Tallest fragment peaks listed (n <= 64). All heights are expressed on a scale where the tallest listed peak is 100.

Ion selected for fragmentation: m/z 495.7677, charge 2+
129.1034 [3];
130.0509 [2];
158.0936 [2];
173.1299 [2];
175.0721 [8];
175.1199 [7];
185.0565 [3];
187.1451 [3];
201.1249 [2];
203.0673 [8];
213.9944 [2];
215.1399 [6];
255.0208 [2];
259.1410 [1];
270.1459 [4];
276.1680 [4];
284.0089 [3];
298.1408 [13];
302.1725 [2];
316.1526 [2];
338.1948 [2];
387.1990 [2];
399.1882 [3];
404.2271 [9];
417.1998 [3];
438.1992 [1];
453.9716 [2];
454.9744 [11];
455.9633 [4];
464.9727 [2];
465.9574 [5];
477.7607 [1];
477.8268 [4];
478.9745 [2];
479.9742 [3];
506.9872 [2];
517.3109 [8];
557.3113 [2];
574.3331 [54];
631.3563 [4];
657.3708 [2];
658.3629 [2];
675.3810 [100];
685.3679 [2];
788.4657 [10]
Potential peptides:
1) DSITGLQTR, secure, 99%
Modified residues: none
Elemental formula: C40H71N13O16
Mass error: +6.7 ppm
Explained intensity: 81%
Species: Homo sapiens
Order taken from the database: D1-S2
Assigned peaks: y1 +R = 175.1199; y2 +T = 276.1680; y3 +Q = 404.2271; y4 +L = 517.3109; y5 +G = 574.3331; y6 +T = 675.3810; y6++ = 338.1948; y7 +I = 788.4657; b2 +DS = 203.0673; b3 +I = 316.1526; b4 +T = 417.1998; y1-NH3 = 158.0936; y2-NH3 = 259.1410; y3-NH3 = 387.1990; y5-NH3 = 557.3113; y6-H2O = 657.3708; b2-H2O = 185.0565; b3-H2O = 298.1408; b4-H2O = 399.1882; a2 = 175.0721; internal SI-CO = 173.1299; internal IT-CO = 187.1451; internal SI = 201.1249; internal IT = 215.1399; internal SIT = 302.1725

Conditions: The sample was prepared from Homo sapiens. Protease for the digest: trypsin. Fragmentation type: HCD.